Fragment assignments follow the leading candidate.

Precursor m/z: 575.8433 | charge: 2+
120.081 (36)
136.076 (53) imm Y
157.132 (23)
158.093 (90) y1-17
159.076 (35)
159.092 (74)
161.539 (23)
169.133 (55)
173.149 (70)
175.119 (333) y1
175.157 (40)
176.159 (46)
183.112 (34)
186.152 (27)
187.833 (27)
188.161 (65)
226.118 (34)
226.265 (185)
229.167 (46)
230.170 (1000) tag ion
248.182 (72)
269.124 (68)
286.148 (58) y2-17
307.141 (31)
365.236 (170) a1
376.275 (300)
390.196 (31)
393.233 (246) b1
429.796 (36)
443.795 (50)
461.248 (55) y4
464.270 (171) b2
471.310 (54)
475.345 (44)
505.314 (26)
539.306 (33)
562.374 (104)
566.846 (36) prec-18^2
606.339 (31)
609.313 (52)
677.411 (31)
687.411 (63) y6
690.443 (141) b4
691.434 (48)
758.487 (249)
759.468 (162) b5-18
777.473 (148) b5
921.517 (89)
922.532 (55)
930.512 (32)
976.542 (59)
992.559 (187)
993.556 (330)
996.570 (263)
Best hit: (tmt)-YALISAQR, 95%
Mods: a TMT 6/10/11-plex tag on the N-terminus
Calculated mass: 1149.6709 Da
Intensity explained: 47%
Bond coverage: 5 of 7
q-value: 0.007

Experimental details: The sample comes from Homo sapiens. Sample details: strain: SaOS-2; material: osteosarcoma cells; tmt mix: MST4 overexpression and empty vector control, three replicates each. Protein cleavage by trypsin. Spectra were acquired by HCD fragmentation; the instrument was Orbitrap Fusion.